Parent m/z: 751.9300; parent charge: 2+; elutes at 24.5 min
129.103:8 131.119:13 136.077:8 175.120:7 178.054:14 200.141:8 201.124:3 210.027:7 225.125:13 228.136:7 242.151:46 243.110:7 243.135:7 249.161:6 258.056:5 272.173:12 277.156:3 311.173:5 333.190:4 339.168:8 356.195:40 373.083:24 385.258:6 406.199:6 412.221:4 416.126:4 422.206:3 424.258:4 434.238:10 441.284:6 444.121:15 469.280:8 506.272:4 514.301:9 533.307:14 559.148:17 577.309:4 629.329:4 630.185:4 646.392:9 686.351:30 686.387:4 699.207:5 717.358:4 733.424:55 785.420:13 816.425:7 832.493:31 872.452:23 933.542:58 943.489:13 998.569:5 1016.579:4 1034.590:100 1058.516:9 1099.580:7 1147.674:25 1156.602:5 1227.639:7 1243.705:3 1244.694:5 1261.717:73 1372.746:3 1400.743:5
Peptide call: LQNLTTVSIVTSAR
Probability: 99%
Modified residues: none | Molecular formula: C64H115N19O22 | Monoisotopic mass: 1501.8464 Da | Intensity explained: 63% | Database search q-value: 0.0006 | From protein: S-layer protein (KsCSTR_09970, A0A6G7GLF5) | Location: 1014-1027 | Measured neutral mass: 1501.845 Da | Peptide ends: one end was not made by the enzyme | Order not shown by the fragments: L1-Q2, S12-A13
Fragment annotation: 175.120 [y1+] | 200.141 [int NL-CO] | 201.124 [int TV] | 225.125 [b2-NH3+] | 228.136 [int NL] | 242.151 [b2+] | 243.110 [int QN] | 333.190 [y3+] | 339.168 [b3-NH3+] | 356.195 [b3+] | 434.238 [y4+] | 441.284 [a4+] | 469.280 [b4+] | 533.307 [y5+] | 646.392 [y6+] | 686.387 [y13-H2O++] | 733.424 [y7+] | 832.493 [y8+] | 933.542 [y9+] | 1016.579 [y10-H2O+] | 1034.590 [y10+] | 1147.674 [y11+] | 1243.705 [y12-H2O+] | 1244.694 [y12-NH3+] | 1261.717 [y12+] | 1372.746 [y13-NH3+]

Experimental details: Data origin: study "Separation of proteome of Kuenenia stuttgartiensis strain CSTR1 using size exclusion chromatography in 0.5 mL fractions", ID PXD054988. Source organism: Candidatus Kuenenia stuttgartensis. Sample details: run type: fraction series; strain: CSTR1; material: cell extract; extract: size exclusion fraction F3 (0.5 mL); fraction: F3. Cleavage enzyme: trypsin. Spectra were recorded on Orbitrap Fusion using HCD fragmentation.